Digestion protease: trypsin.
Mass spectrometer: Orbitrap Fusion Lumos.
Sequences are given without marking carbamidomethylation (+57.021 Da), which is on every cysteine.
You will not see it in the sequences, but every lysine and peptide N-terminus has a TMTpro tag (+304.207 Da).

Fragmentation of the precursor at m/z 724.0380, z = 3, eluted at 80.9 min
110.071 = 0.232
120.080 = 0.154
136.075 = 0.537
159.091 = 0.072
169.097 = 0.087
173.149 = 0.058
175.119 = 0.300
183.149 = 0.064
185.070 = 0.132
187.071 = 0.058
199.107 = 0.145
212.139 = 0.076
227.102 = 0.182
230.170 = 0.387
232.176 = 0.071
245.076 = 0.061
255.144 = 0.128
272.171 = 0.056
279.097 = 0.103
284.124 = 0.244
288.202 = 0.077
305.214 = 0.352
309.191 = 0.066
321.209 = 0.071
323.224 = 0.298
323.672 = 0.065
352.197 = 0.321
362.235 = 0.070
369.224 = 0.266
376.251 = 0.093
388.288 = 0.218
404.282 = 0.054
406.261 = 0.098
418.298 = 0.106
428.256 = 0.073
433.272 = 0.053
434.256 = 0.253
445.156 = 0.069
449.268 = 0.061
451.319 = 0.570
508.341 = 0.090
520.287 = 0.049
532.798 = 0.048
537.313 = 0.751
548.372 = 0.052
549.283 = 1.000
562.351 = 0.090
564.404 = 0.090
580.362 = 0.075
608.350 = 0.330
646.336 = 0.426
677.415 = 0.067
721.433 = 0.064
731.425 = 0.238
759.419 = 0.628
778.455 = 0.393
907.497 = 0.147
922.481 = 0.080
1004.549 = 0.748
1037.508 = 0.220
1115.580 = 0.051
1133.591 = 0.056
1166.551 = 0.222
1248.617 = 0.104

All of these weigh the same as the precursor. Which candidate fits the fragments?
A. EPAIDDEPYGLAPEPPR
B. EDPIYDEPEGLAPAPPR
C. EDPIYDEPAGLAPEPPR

B. How many b and y ions does each candidate match? 4 for A, 18 for B and 14 for C.

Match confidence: very strong
Labelled peaks:
136.075 Y immonium
169.097 int AP
175.119 y_1
187.071 int EG
199.107 int EP-CO
227.102 int EP
245.076 int DE
255.144 y_2-NH3
272.171 y_2
279.097 int YD
284.124 int PEG
305.214 cleaved tag
352.197 y_3-NH3
369.224 y_3
406.261 a_1
434.256 b_1
520.287 y_5-NH3
537.313 y_5
549.283 b_2
608.350 y_6
646.336 b_3
721.433 y_7
731.425 a_4
759.419 b_4
778.455 y_8
907.497 y_9
922.481 b_5
1004.549 y_10
1037.508 b_6
1115.580 y_11-H2O
1133.591 y_11
1166.551 b_7
1248.617 y_12